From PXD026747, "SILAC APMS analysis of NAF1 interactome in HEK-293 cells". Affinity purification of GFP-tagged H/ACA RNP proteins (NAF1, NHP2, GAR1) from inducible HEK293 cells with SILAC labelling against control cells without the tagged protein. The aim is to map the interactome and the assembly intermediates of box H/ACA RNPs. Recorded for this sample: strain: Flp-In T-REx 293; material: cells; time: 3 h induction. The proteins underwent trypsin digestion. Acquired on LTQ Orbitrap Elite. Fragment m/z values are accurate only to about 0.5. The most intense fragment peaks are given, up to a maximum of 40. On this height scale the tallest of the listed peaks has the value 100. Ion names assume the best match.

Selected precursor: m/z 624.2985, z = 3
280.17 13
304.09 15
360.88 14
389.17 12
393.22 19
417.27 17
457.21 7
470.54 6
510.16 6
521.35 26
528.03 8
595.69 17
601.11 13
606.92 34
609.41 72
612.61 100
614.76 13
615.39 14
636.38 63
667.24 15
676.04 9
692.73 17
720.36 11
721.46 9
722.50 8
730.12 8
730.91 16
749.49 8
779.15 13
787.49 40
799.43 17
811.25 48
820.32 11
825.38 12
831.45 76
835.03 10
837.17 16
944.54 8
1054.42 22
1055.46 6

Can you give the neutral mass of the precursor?
Using (m/z − 1.00728) × 3, the mass is 1869.874 Da.

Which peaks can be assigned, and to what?
y2 +VR[Label:13C(6)] (280.17), y3 +L (393.22), y4 +Q (521.35), y5 +D (636.38), y6 +Y (799.43), y7++ +N (457.21), y12++ (749.49), b7-H2O (825.38), b9-H2O (1054.42), b10-H2O++ (609.41), b12-H2O++ (730.91), b13-H2O++ (787.49), y11++ or b11++ (676.04)

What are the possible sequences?
EPFFHGQDNYDQLVR[Label:13C(6)] 99%

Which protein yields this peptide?
Casein kinase II subunit alpha' (CSNK2A2, P19784), residues 231 to 245.

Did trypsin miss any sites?
No missed sites.

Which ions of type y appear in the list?
y2, y3, y4, y5, y6, y7 and y12.

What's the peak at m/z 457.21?
The signal at m/z 457.21 is annotated y7++: the last 7 residues (NYDQLVR), charge 2+.